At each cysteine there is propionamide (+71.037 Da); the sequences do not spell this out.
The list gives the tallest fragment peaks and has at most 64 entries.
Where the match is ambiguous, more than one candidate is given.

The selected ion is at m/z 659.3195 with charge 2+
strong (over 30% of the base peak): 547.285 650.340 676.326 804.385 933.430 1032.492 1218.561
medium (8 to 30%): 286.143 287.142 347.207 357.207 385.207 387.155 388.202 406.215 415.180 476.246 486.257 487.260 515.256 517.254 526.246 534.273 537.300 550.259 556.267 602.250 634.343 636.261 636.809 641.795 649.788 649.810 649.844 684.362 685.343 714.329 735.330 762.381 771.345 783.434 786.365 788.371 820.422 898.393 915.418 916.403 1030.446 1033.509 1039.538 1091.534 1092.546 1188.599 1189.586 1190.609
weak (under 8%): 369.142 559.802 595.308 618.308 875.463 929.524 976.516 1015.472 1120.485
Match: VGEVEQEAETAR [confident]
Modifications: none
Intensity explained: 45%
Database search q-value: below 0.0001
From protein: Liprin-alpha-2 (PPFIA2, O75334)
Residues: 298-309
Species: Homo sapiens
Observed mass: 1316.624 Da
Peak identities:
mz,ion
347.207,y3
476.246,y4
547.285,y5
676.326,y6
804.385,y7
933.430,y8
1032.492,y9
1218.561,y11
286.143,b3
385.207,b4
771.345,b7
786.365,y7-H2O
915.418,y8-H2O
916.403,y8-NH3
1015.472,y9-NH3
415.180,int. GEVE
Likely also present: KPDTIEVQQMK/2 at m/z 658.85, with y3 406.215, y4 534.273, y6 762.381, y7 875.463, y8 976.516, b9 1039.538, y9 1091.534, y10 1188.599

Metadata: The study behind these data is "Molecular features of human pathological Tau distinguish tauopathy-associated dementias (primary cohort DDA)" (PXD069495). Sample origin: Homo sapiens. Conditions of this sample: material: cerebral cortex; clinical group: chronic traumatic encephalopathy; extract: sarkosyl-insoluble fraction. Cleaved with trypsin. Which instrument? timsTOF Pro.